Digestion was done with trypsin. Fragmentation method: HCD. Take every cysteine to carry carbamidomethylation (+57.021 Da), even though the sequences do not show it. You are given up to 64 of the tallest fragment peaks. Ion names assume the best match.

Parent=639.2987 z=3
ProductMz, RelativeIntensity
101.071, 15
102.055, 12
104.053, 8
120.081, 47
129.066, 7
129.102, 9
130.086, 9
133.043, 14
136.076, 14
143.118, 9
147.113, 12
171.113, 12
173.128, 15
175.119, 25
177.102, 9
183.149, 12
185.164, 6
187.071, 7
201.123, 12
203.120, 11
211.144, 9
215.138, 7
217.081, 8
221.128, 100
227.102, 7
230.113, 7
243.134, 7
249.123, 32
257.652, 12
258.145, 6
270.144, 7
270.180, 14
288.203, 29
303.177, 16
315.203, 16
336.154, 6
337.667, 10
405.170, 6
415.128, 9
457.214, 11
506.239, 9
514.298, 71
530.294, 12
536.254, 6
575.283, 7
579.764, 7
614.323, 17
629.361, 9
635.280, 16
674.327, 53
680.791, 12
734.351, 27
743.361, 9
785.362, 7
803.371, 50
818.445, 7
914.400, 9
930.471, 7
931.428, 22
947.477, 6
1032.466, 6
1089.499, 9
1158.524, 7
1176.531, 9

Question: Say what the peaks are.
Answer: 175.119 = y1 +R | 288.203 = y2 +L | 514.298 = y4 +PE | 257.652 = y4^2 | 674.327 = y5 +C | 337.667 = y5^2 | 803.371 = y6 +E | 931.428 = y7 +Q | 1032.466 = y8 +T | 1089.499 = y9 +G | 1176.531 = y10 +S | 249.123 = b2 +TF | 336.154 = b3 +S | 785.362 = y6-H2O | 914.400 = y7-NH3 | 457.214 = y7-H2O^2 | 1158.524 = y10-H2O | 579.764 = y10-H2O^2 | 575.283 = b6-H2O | 221.128 = a2 | 143.118 = internal-LG-CO | 171.113 = internal-LG | 173.128 = internal-SL-CO | 201.123 = internal-SL | 215.138 = internal-EL-CO | 227.102 = internal-PE | 230.113 = internal-TQ | 243.134 = internal-EL | 258.145 = internal-SLG | 101.071 = immonium Q | 102.055 = immonium E | 120.081 = immonium F | 133.043 = immonium C(cam)

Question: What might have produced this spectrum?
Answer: TFSSLGFSGTQECPELR, 0.99

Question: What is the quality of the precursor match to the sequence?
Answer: That is an error of -2.0 ppm, since the calculated m/z is 639.3000.